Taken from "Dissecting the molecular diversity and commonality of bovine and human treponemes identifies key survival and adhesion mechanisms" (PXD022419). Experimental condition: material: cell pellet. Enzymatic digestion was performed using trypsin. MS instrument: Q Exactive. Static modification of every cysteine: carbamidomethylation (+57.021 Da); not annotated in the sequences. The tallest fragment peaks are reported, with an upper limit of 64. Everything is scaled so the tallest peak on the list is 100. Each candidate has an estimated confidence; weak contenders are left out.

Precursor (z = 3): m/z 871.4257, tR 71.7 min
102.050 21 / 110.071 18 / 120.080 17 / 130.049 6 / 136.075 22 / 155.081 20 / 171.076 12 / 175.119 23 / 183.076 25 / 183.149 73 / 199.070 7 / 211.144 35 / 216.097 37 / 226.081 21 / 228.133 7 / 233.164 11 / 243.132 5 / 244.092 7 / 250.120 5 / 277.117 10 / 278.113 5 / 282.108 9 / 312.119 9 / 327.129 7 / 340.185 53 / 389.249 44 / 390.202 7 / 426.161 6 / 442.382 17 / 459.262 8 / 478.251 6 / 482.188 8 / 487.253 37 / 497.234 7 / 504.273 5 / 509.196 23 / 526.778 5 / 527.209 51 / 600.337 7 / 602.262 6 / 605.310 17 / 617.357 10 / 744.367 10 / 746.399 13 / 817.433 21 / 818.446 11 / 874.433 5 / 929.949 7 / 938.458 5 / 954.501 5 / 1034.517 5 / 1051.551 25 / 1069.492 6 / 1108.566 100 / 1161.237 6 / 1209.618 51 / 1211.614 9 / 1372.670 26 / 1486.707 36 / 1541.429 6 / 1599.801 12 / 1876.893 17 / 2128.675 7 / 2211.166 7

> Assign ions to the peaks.
175.119 [y1] | 389.249 [y3] | 504.273 [y4] | 617.357 [y5] | 746.399 [y6] | 817.433 [y7] | 954.501 [y8] | 1051.551 [y9] | 1108.566 [y10] | 1209.618 [y11] | 605.310 [y11^2] | 1372.670 [y12] | 1486.707 [y13] | 1599.801 [y14] | 938.458 [y16^2] | 183.076 [b2] | 312.119 [b3] | 426.161 [b4] | 527.209 [b5] | 487.253 [y4-NH3] | 600.337 [y5-NH3] | 1034.517 [y9-NH3] | 929.949 [y16-NH3^2] | 509.196 [b5-H2O] | 155.081 [a2] | 183.149 [internal PI-CO] | 211.144 [internal PI] | 216.097 [internal NT] | 226.081 [internal EN-H2O] | 228.133 [internal IN] | 243.132 [internal IE] | 244.092 [internal EN] | 277.117 [internal EF] | 278.113 [internal NY] | 340.185 [internal PIE] | 390.202 [internal IEF] | 110.071 [imm H] | 120.080 [imm F] | 136.075 [imm Y]

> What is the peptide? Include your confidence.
{"[-17.0265]-QAENTPIEFINYTGPHAEIDTLR": 0.99}

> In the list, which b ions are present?
b2, b3, b4 and b5.

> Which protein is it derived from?
P83100 family protein (HMPREF9195_00864, A0AA87NV34, Treponema medium), residues 30 to 52.

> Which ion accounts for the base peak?
The peak at m/z 1108.566 belongs to y10, i.e. the last 10 residues (GPHAEIDTLR), charge 1+.